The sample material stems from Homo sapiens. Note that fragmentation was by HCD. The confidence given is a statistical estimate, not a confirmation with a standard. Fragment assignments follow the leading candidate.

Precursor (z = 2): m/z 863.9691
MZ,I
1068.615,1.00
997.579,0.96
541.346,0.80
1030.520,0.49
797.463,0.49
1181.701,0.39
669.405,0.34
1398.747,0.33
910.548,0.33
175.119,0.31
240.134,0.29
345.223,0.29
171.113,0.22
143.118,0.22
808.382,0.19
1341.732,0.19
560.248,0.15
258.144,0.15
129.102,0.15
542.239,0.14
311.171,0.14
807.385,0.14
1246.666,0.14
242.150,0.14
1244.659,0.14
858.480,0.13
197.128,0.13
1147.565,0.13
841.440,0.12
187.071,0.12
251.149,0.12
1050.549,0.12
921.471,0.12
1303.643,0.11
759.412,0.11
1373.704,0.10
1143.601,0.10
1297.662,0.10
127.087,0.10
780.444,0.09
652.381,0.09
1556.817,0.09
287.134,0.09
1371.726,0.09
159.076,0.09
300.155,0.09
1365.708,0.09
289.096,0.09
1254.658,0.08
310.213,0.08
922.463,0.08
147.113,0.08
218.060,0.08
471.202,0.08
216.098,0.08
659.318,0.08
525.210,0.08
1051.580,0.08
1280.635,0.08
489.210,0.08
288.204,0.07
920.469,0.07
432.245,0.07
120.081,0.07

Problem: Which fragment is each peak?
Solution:
y10 1068.615
y9 997.579
y5 541.346
y7 797.463
y11 1181.701
y6 669.405
y13 1398.747
y8 910.548
y1 175.119
b3-H2O 240.134
y3 345.223
b2 171.113
a2 143.118
y12 1341.732
b3 258.144
b4-H2O 311.171
internal LQ 242.150
internal PV 197.128
y6-NH3 652.381
y15 1556.817
internal SA 159.076
internal AGC[+57.0215] 289.096
internal GC[+57.0215] 218.060
internal SAG 216.098
b7 659.318
y10-NH3 1051.580
y2 288.204

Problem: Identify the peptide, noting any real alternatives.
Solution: AVSAGC[+57.0215]LASLQQPVGIR - 0.99